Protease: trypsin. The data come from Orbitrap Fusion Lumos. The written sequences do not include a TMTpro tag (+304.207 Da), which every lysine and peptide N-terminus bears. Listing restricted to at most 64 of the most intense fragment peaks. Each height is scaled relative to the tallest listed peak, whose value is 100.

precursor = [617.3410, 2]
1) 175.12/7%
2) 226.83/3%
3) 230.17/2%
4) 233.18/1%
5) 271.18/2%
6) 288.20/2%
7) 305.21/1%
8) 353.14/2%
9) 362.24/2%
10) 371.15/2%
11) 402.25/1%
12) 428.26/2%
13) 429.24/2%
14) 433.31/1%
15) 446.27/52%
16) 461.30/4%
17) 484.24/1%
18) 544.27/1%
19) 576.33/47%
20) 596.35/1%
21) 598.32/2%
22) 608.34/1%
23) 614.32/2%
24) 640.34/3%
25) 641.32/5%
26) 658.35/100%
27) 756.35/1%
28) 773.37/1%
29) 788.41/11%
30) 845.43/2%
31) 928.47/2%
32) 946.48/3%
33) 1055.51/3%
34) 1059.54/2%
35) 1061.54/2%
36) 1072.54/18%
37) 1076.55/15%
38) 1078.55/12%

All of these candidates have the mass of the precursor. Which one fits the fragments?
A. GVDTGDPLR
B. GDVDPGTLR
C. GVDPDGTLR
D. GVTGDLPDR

C
The b and y ion matches total 8 for A, 9 for B, 11 for C and 4 for D.

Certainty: 0.99
Peak annotations:
  658.35 y6
  446.27 y4
  576.33 b3
  788.41 b5
  175.12 y1
  641.32 y6-NH3
  461.30 b2
  946.48 b7
  640.34 y6-H2O
  271.18 y2-NH3
  362.24 b1
  928.47 b7-H2O
  845.43 b6
  429.24 y4-NH3
  288.20 y2
  428.26 y4-H2O
  371.15 int(PDGT)
  433.31 a2
  773.37 y7
  305.21 cleaved tag
  756.35 y7-NH3
  484.24 int(PDGTL)
  608.34 prec-H2O++
  544.27 y5-NH3